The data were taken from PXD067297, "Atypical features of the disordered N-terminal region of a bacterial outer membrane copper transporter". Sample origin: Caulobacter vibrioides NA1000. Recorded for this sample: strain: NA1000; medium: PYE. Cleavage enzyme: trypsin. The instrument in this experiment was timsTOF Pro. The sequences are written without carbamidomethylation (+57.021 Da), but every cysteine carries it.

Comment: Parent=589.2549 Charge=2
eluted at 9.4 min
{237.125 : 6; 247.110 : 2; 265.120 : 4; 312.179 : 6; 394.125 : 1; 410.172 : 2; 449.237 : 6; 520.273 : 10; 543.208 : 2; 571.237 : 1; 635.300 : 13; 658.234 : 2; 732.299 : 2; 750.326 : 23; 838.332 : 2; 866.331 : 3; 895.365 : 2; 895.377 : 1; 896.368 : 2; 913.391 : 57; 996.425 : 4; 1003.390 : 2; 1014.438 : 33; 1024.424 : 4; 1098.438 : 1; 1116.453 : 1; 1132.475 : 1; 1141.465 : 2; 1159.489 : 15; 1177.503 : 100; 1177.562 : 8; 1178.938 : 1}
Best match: YTYDDAHHR (secure, 99%)
Modified residues: none
Calculated monoisotopic mass: 1176.4948 Da
Precursor mass error: +0.3 ppm
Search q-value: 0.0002
Protein match: TonB-dependent receptor (CCNA_00210, A0A0H3C4Q2)
Residues: 409-417
Species: Caulobacter vibrioides
Precursor neutral mass: 1176.495 Da
Cleavage: one end was not made by the enzyme
Fragment ions: 312.179 [y2], 449.237 [y3], 520.273 [y4], 635.300 [y5], 750.326 [y6], 913.391 [y7], 1014.438 [y8], 265.120 [b2], 543.208 [b4], 658.234 [b5], 866.331 [b7], 1003.390 [b8], 895.377 [y7-H2O], 896.368 [y7-NH3], 996.425 [y8-H2O], 247.110 [b2-H2O], 410.172 [b3-H2O], 237.125 [a2], 838.332 [a7], 1177.503 [parent], 394.125 [int. YDD]